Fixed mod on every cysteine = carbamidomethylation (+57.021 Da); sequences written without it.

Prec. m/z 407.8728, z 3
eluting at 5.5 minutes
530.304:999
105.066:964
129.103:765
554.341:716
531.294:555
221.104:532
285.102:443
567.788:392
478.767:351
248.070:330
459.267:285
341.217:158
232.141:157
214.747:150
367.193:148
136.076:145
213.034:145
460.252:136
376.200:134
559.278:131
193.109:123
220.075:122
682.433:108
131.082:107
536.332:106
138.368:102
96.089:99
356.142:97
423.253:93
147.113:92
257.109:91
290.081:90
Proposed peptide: SCEYKGRPPK (prob. 99%)
Molecular formula: C52H84N16O16S
Calculated monoisotopic mass: 1220.5972 Da
Share of listed intensity explained: 38%
Cleavages seen: 7 of 9
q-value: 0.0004
Ion assignments: y(1)-H2O 129.10; imm Y 136.08; y(1) 147.11; a(2) 220.08; b(2) 248.07; y(3) 341.22; y(7)²⁺ 423.25; y(8)-H2O²⁺ 478.77; y(5) 554.34; y(9)-NH3²⁺ 559.28; y(9)²⁺ 567.79; y(6) 682.43

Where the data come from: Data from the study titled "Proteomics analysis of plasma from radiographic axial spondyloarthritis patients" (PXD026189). Source species: Homo sapiens. Conditions of this sample: material: depleted plasma; treatment: adalimumab; clinical group: axial spondyloarthritis, non-responder. Enzyme: trypsin. Source instrument: Q Exactive HF.